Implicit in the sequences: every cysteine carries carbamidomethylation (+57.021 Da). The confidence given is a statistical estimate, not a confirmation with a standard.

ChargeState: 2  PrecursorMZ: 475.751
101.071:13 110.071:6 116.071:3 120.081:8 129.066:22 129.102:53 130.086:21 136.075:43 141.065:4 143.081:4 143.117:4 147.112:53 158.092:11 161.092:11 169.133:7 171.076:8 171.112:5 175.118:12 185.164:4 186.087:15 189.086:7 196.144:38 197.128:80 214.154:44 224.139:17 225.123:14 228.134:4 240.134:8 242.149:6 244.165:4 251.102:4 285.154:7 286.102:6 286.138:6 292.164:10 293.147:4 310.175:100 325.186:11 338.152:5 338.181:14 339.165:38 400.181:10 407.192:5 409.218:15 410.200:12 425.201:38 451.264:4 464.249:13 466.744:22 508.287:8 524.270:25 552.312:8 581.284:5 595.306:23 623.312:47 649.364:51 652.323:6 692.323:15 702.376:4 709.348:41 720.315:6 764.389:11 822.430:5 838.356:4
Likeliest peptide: QINAVDYK
Chance of being right: 0.99
Calculated monoisotopic mass: 949.4869 Da | Explained intensity: 67% | Cleavages seen: 7 of 7 | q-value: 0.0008 | Neutral mass: 949.487 Da
Assignments:
y(2) 310.18
y(1)-18 129.10
y(1) 147.11
b(6)-18 623.31
a(2) 214.15
Imm-Y 136.08
y(6) 709.35
b(3)-17 339.17
y(3) 425.20
y(4) 524.27
y(5) 595.31
parent-18^2+ 466.74
y(1)-17 130.09
b(2)-18 224.14
y(6)-17 692.32
b(4)-18 409.22
internal NA 186.09
b(2)-17 225.12
b(3)-18 338.18
a(1) 101.07
b(4)-17 410.20
internal NA-28 158.09
internal NAVD 400.18
y(2)-18 292.16
b(5)-18 508.29
internal NAV 285.15
internal AVD 286.14
b(2) 242.15
y(3)-18 407.19
internal AV 171.11
y(7) 822.43
y(2)-17 293.15
internal IN 228.13
internal AV-28 143.12

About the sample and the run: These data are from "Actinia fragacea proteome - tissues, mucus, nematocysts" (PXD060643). The sample material stems from Actinia fragacea. Recorded for this sample: material: nematocysts; extract: SDT buffer protein extract, trypsin digest. The peptides come from proteins digested with trypsin. Data were collected on Q Exactive HF.